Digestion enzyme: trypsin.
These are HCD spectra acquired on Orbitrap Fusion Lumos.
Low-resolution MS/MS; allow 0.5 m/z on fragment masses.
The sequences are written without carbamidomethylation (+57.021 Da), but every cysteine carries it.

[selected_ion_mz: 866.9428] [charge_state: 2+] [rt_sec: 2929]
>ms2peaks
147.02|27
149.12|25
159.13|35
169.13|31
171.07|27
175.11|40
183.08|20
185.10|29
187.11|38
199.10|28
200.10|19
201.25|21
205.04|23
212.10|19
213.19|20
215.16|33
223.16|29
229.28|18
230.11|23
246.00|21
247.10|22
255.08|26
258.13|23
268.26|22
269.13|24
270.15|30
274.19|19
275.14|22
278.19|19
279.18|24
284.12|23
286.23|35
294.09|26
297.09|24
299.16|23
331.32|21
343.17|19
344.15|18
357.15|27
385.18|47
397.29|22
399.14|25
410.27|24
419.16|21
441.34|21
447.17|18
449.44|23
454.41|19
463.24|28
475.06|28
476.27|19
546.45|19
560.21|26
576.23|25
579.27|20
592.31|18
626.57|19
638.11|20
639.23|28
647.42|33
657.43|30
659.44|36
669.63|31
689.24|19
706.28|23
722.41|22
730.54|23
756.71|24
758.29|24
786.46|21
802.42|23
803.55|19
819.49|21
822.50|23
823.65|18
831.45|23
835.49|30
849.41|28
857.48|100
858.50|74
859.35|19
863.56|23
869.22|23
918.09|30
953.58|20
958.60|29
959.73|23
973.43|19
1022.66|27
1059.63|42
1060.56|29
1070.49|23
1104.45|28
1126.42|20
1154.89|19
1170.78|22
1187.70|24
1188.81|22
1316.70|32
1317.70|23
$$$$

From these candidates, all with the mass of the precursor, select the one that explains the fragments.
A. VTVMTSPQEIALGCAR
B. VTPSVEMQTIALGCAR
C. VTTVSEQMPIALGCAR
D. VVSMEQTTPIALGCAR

D fits best. Matched b and y ions stand at 7 for A, 8 for B, 8 for C and 14 for D.

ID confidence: confident, 99%
Labelled peaks: 175.11 = y1; 463.24 = y4; 576.23 = y5; 647.42 = y6; 857.48 = y8; 958.60 = y9; 1059.63 = y10; 1187.70 = y11; 1316.70 = y12; 199.10 = b2; 286.23 = b3; 973.43 = b9; 268.26 = b3-H2O; 758.29 = b7-NH3; 258.13 = a3; 1060.56 = y10 M+1; 1188.81 = y11 M+1; 1317.70 = y12 M+1